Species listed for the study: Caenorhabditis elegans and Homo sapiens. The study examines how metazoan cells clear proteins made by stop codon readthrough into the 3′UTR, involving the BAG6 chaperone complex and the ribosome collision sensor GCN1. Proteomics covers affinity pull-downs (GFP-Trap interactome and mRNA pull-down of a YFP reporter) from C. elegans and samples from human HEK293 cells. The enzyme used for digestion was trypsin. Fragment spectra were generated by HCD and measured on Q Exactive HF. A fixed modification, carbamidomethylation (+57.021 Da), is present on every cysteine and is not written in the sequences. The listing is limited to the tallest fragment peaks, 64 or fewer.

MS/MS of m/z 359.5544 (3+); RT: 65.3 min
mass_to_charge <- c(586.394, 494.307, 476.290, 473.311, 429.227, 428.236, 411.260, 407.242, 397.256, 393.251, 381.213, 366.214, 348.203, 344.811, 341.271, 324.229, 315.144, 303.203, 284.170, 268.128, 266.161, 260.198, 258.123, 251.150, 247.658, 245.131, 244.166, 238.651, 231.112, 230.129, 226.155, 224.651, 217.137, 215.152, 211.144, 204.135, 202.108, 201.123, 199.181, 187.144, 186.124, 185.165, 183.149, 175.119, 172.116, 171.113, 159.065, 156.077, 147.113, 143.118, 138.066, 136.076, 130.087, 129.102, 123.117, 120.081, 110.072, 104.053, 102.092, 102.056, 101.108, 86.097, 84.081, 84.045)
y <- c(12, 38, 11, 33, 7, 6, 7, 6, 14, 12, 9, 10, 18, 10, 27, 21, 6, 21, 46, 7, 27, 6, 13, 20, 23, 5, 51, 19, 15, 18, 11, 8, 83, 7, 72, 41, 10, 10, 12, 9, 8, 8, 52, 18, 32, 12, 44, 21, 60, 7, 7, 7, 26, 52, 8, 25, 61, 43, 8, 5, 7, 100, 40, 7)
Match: PLISTAPLHK
Probability correct: 0.99
Modified residues: none | Chemical formula: C50H85N13O13 | Precursor error: +2.2 ppm | Intensity explained: 47% | Bonds covered: 7 of 9 | Organism: Caenorhabditis elegans
Interpreted peaks:
ion	m/z
y1	147.113
y2	284.170
y3	397.256
y4	494.307
y4^2	247.658
b2	211.144
b3	324.229
b4	411.260
y1-H2O	129.102
y1-NH3	130.087
y2-H2O	266.161
b4-H2O	393.251
a2	183.149
internal-PLH	348.203
imm. K-NH3	84.081
imm. L/I	86.097
imm. K	101.108
imm. H	110.072